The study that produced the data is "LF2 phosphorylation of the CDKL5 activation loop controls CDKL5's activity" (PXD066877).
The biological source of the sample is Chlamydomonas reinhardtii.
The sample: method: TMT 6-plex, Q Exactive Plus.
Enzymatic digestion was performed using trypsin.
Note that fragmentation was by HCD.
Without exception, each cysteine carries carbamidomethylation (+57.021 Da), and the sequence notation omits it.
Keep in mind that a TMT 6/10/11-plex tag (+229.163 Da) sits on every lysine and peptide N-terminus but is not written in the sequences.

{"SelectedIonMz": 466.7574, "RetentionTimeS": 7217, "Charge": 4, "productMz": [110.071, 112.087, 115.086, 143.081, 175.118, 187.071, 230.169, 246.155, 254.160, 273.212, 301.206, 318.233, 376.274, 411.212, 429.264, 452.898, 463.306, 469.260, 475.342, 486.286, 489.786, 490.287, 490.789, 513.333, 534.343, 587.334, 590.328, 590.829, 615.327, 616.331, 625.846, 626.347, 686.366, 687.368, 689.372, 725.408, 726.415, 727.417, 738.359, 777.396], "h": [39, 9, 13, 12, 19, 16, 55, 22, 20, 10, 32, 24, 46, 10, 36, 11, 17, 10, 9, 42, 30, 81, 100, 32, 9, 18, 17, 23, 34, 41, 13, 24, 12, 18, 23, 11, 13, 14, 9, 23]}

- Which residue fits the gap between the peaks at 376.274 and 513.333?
  The observed gap, 137.059, agrees with the residue mass of histidine (H), 137.059.

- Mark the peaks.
  376.274	y1
513.333	y2
725.408	y4
489.786	y6^2
301.206	b1
429.264	b2
486.286	b3
615.327	b4
686.366	b5
469.260	b3-NH3
273.212	a1
587.334	a4
110.071	imm H
112.087	imm R-NH3
230.169	cleaved tag

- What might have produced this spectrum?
  AQGEAAEPRPDHK
Est. probability: 0.99
Next best: n/a

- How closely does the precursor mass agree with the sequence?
  Calculation gives m/z 466.7574, hence an error of 0.0 ppm.

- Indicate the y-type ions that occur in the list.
  y1, y2, y4 and y6.

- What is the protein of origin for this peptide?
  Flagellar associated protein (CHLRE_03g199500v5, A0A2K3DZI2), residues 338 to 350.